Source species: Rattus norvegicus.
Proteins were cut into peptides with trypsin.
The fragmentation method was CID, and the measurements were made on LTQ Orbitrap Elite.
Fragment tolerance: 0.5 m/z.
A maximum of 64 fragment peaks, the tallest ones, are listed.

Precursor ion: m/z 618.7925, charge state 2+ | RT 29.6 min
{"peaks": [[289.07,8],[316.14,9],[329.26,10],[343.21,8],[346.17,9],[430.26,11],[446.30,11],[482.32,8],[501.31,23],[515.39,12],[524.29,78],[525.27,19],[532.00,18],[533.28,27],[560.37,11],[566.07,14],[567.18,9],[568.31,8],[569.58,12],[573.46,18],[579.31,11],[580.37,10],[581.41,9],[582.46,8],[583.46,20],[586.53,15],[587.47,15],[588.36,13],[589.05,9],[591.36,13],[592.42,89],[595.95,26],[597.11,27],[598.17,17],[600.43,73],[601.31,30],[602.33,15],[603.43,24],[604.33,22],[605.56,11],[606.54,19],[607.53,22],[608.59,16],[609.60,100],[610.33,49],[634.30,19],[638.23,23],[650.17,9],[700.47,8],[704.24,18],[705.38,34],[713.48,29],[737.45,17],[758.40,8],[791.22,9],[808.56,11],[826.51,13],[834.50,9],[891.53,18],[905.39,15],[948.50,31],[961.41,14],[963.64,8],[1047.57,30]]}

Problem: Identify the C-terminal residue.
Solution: Lysine, symbol K.

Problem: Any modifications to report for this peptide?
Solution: Yes. To report: acetylation on the N-terminus and oxidation on M1.

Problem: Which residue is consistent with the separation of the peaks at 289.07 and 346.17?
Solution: The peaks are 57.10 apart, matching glycine (G) with residue mass 57.02.

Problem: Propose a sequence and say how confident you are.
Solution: [+42.0106]-M[+15.9949]VGGEATSAVEK - very strong, 99%

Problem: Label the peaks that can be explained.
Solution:
y_4: 446.30
y_5: 533.28
y_6: 634.30
y_7: 705.38
y_8: 834.50
y_9: 891.53
y_10: 948.50
y_11: 1047.57
y_11++: 524.29
b_2: 289.07
b_3: 346.17
b_7: 704.24
b_8: 791.22
b_10: 961.41
precursor-H2O++: 609.60